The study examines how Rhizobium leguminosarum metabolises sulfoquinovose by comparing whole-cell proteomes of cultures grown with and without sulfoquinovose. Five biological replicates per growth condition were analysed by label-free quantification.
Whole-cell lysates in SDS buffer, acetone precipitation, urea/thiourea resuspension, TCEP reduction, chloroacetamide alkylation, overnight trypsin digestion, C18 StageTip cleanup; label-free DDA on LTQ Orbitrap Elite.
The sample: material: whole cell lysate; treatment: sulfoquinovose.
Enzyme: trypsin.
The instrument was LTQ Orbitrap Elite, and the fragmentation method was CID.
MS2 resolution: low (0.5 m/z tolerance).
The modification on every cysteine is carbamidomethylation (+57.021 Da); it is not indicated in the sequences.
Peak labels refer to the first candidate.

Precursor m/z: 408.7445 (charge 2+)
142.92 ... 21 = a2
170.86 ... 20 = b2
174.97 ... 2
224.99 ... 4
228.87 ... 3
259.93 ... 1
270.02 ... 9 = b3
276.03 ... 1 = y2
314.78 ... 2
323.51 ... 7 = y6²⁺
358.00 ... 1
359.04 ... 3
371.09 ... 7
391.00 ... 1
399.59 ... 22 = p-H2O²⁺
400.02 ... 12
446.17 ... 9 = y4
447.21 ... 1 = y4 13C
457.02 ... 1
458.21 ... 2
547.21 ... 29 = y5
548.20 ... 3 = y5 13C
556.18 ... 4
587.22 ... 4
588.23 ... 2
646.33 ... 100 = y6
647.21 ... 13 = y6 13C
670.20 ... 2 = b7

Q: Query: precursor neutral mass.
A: 815.474 Da; that is (m/z − 1.00728) times 2.

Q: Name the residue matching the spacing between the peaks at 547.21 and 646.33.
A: Observed 99.12, residue mass 99.07, matched to valine (V).

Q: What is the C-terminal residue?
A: K = lysine.

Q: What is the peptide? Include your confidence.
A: GIVTGIEK
Certainty: very strong

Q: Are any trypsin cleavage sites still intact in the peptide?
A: There are none.

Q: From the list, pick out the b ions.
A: b2, b3 and b7.